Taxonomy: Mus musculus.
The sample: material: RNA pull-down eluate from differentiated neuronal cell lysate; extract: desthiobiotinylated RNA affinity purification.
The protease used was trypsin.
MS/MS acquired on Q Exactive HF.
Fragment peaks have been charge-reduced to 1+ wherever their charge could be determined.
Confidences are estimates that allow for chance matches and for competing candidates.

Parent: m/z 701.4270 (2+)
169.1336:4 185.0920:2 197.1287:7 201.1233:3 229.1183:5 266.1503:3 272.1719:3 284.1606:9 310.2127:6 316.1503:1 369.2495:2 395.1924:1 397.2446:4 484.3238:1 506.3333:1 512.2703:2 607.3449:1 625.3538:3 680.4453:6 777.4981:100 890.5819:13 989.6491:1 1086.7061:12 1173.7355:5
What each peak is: 169.1336 [int. PV-CO]; 185.0920 [int. SP]; 197.1287 [int. PV]; 201.1233 [a_2]; 229.1183 [b_2]; 266.1503 [int. SPV-H2O]; 272.1719 [y_2]; 284.1606 [int. SPV]; 310.2127 [int. PVL]; 316.1503 [b_3]; 395.1924 [b_4-H2O]; 397.2446 [int. SPVL]; 484.3238 [y_4]; 506.3333 [int. PPVLV]; 512.2703 [b_5]; 607.3449 [b_6-H2O]; 625.3538 [b_6]; 680.4453 [y_6]; 777.4981 [y_7]; 890.5819 [y_8]; 989.6491 [y_9]; 1086.7061 [y_10]; 1173.7355 [y_11]
Peptide matches:
  VESPVLPPVLVPR | very strong, 99%
Modified residues: none; Precursor mass error: +0.2 ppm; Share of listed intensity explained: 99%; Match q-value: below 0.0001